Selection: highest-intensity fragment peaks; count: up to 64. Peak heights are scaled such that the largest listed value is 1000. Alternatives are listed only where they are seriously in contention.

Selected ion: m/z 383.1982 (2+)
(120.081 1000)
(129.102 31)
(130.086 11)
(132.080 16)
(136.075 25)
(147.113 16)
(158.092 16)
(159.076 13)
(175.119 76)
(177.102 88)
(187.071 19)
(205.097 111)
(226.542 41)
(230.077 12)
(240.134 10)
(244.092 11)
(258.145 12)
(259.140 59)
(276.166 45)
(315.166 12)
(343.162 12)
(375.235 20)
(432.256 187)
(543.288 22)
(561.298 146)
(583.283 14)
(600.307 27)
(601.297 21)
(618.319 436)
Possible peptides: {"FGEGVTR": "confident"}
Modifications: none; Elemental formula: C33H52N10O11; Calculated mass: 764.3817 Da; Bonds covered: 6 of 6; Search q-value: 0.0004; Precursor neutral mass: 764.382 Da; Residues the ladder does not order: none
Fragment assignments:
(120.081 1000) imm(F)
(129.102 31) ?
(130.086 11) ?
(132.080 16) ?
(136.075 25) ?
(147.113 16) ?
(158.092 16) y1-NH3
(159.076 13) int(GE-CO)
(175.119 76) y1
(177.102 88) a2
(187.071 19) int(GE)
(205.097 111) b2
(226.542 41) ?
(230.077 12) ?
(240.134 10) int(GVT-H2O)
(244.092 11) int(GEG)
(258.145 12) int(GVT)
(259.140 59) y2-NH3
(276.166 45) y2
(315.166 12) ?
(343.162 12) int(GEGV)
(375.235 20) y3
(432.256 187) y4
(543.288 22) y5-H2O
(561.298 146) y5
(583.283 14) ?
(600.307 27) y6-H2O
(601.297 21) y6-NH3
(618.319 436) y6

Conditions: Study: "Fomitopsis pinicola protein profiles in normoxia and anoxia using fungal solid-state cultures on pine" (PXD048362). The biological material was derived from Fomitopsis pinicola. Proteolysis was carried out with trypsin. Acquired on Orbitrap Exploris 480.